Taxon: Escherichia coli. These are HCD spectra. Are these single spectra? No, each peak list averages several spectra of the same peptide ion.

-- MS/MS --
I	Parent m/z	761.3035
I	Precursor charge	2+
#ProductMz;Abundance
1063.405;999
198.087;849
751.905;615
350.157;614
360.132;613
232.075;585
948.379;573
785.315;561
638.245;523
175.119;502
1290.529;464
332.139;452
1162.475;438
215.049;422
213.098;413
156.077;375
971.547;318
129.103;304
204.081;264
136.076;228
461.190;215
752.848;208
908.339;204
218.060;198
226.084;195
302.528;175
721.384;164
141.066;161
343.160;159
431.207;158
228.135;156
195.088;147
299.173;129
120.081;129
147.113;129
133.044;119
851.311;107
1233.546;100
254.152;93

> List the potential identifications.
AC[Carbamidomethyl]GAVDYFC[Carbamidomethyl]QHGH 99%

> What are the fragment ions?
imm. F = 120.081; imm. C(cam) = 133.044; imm. Y = 136.076; y(1) = 156.077; y(2)-H2O = 195.088; a(2) = 204.081; y(2) = 213.098; internal C[Carbamidomethyl]G = 218.060; internal GAV = 228.135; b(2) = 232.075; a(4) = 332.139; internal GAVD = 343.160; y(3) = 350.157; b(4) = 360.132; y(4)-NH3 = 461.190; y(5) = 638.245; y(6) = 785.315; y(7) = 948.379; y(8) = 1063.405; y(9) = 1162.475; y(11) = 1290.529

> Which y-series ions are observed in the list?
y1, y2, y3, y5, y6, y7, y8, y9 and y11.

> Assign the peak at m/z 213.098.
m/z 213.098 = y(2); the last 2 residues (GH), charge 1+.

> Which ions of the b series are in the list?
b2 and b4.